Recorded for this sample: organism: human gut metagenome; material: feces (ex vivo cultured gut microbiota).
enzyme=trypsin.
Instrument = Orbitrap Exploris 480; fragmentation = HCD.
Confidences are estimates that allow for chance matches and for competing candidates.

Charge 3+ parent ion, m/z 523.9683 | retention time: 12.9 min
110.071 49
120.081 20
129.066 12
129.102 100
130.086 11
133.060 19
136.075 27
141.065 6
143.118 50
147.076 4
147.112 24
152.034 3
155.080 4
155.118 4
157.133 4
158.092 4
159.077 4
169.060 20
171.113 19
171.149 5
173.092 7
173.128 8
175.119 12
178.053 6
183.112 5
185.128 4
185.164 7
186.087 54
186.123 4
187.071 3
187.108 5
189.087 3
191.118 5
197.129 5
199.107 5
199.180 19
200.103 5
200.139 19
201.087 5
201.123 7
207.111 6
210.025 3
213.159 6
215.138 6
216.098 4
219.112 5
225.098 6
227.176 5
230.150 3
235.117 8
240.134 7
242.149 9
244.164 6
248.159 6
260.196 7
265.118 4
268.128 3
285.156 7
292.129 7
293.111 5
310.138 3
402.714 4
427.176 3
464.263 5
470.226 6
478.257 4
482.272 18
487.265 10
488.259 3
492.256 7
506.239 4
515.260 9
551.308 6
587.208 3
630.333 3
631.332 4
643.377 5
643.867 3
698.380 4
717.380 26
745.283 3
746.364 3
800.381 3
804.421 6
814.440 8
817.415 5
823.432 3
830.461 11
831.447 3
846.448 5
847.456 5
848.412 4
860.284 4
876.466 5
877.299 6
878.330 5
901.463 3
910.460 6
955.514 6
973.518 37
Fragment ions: {"y1": 147.112, "y2": 248.159, "y4": 482.272, "y8": 876.466, "y9": 973.518, "y9^2+": 487.265, "y10^2+": 551.308, "y12^2+": 643.377, "b2": 186.087, "b3": 285.156, "y1-18": 129.102, "y1-17": 130.086, "y2-18": 230.150, "y4-18": 464.263, "y9-18": 955.514, "y9-18^2+": 478.257, "b2-17": 169.060, "b3-17": 268.128, "a2": 158.092, "internal-PGSIH": 492.256, "immonium H": 110.071}
Suggested sequence: GQVLAKPGSIHPHTK, probability 99%
Formula: C70H116N22O19
Calculated monoisotopic mass: 1568.8787 Da
Precursor error: +2.8 ppm
Bond coverage: 8 of 14
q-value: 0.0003
Observed mass: 1568.883 Da
Stretches of unproven order: G1-Q2, L4-A5, G8-H11, P12-H13